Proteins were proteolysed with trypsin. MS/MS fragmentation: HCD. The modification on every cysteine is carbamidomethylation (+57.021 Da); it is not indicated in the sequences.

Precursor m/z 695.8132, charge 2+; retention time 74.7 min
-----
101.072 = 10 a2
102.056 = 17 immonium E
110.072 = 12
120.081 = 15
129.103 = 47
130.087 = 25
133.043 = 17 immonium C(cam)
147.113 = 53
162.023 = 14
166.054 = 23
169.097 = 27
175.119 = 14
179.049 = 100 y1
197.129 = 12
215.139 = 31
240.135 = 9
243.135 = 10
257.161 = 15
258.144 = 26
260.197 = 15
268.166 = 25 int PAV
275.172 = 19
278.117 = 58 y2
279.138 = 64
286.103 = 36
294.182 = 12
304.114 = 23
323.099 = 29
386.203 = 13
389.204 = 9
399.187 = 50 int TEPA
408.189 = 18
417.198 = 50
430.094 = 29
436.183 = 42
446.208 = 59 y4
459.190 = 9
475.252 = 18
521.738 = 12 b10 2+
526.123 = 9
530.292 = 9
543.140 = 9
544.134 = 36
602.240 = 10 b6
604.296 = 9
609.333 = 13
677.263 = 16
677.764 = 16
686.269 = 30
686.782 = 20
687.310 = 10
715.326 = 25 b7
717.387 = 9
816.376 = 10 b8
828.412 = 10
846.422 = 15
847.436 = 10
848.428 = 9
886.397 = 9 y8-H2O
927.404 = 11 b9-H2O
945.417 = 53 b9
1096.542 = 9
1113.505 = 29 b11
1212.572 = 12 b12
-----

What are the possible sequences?
AGDKDDITEPAVC
Confidence: almost certain

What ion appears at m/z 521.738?
The peak at m/z 521.738 is assigned to b10 2+, which represents the first 10 residues (AGDKDDITEP), charge 2+.

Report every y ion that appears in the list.
y1, y2 and y4.

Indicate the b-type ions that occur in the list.
b6, b7, b8, b9, b10, b11 and b12.